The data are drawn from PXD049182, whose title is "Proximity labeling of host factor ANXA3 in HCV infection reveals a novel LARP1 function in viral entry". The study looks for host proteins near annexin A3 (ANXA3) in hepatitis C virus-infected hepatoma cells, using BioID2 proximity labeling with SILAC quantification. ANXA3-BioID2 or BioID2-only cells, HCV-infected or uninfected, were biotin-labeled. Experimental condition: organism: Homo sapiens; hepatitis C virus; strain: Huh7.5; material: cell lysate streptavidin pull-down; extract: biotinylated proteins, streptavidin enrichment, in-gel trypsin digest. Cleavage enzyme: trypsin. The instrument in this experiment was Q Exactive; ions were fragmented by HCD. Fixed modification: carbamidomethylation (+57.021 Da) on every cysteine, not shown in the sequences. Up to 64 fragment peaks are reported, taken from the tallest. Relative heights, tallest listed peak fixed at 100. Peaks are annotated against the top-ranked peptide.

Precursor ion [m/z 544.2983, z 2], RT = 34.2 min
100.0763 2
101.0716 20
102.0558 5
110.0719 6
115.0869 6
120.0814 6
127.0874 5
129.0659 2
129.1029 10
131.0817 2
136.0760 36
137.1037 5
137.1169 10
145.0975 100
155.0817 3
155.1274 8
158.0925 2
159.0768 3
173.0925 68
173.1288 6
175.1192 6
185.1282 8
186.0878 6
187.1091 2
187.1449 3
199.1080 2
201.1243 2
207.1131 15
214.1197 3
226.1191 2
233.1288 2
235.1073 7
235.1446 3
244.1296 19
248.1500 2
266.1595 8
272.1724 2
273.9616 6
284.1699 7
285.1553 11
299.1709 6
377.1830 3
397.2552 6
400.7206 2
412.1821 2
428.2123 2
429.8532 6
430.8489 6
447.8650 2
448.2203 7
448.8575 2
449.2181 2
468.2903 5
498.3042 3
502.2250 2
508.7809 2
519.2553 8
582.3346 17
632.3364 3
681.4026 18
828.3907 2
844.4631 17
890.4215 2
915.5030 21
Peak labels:
m/z 155.1274: y1
m/z 284.1699: y2
m/z 397.2552: y3
m/z 468.2903: y4
m/z 582.3346: y5
m/z 681.4026: y6
m/z 844.4631: y7
m/z 915.5030: y8
m/z 173.0925: b2
m/z 244.1296: b3
m/z 137.1169: y1-18
m/z 266.1595: y2-18
m/z 155.0817: b2-18
m/z 226.1191: b3-18
m/z 145.0975: a2
m/z 158.0925: NA-28 internal
m/z 185.1282: AI internal
m/z 186.0878: NA internal
m/z 207.1131: AY-28 internal
m/z 214.1197: VN internal
m/z 235.1073: AY internal
m/z 285.1553: VNA internal
m/z 299.1709: NAI internal
m/z 377.1830: YVN internal
m/z 428.2123: NAIE internal
m/z 448.2203: AYVN internal
m/z 102.0558: immonium E
m/z 136.0760: immonium Y
Candidate peptides: {"TAAYVNAIEK[Label:13C(6)15N(2)]": "99%"}
Modifications: a heavy SILAC label on K10; Calculated mass: 1086.5801 Da; Mass error: +1.8 ppm; Intensity explained: 74%; Bond coverage: 8 of 9; Observed mass: 1086.582 Da; Stretches of unproven order: T1-A2